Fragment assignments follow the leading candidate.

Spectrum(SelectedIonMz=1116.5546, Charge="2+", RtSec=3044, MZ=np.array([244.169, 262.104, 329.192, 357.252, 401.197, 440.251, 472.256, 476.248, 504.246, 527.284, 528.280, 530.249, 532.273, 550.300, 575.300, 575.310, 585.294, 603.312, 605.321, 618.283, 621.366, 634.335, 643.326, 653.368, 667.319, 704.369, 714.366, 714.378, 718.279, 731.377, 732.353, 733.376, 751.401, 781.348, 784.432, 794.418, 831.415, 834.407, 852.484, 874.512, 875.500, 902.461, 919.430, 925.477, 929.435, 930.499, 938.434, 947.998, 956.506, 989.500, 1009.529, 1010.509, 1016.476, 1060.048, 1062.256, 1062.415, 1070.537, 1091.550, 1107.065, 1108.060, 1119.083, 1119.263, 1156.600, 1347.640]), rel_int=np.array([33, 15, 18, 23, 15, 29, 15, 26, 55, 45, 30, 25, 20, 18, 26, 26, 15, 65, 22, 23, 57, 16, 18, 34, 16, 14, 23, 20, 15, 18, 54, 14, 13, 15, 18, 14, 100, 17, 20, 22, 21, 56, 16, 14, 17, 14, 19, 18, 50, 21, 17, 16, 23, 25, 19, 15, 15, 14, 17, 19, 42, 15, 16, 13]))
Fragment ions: 244.169 (y2 +PK); 357.252 (y3 +I); 621.366 (y5 +TY); 784.432 (y6 +Y); 956.506 (y8 +AT); 1156.600 (y10 +AE); 504.246 (b5); 603.312 (b6 +V); 732.353 (b7 +E); 831.415 (b8 +V); 902.461 (b9 +A); 989.500 (b10 +S); 1347.640 (b14); 585.294 (b6-H2O); 476.248 (a5); 1108.060 (parent-NH3²⁺)
Likeliest peptide: AFGEVVEVASSAEATYTYIPK
Confidence: 99%
Other contenders: none found
Modifications: none; Molecular formula: C102H154N22O34; Intensity explained: 40%; Backbone bonds with an ion: 13 of 20; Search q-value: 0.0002; Protein's organism: Phocaeicola dorei; Neutral mass: 2231.095 Da; Stretches of unproven order: A1-V5, A12-E13, T17-Y18, P20-K21

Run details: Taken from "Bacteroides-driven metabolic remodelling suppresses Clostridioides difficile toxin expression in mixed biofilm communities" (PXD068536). Source species: Phocaeicola dorei CL02T00C15. Conditions of this sample: strain: CL02T00C15; medium: SAB+ broth. The proteins underwent trypsin digestion. Instrument | timsTOF Pro.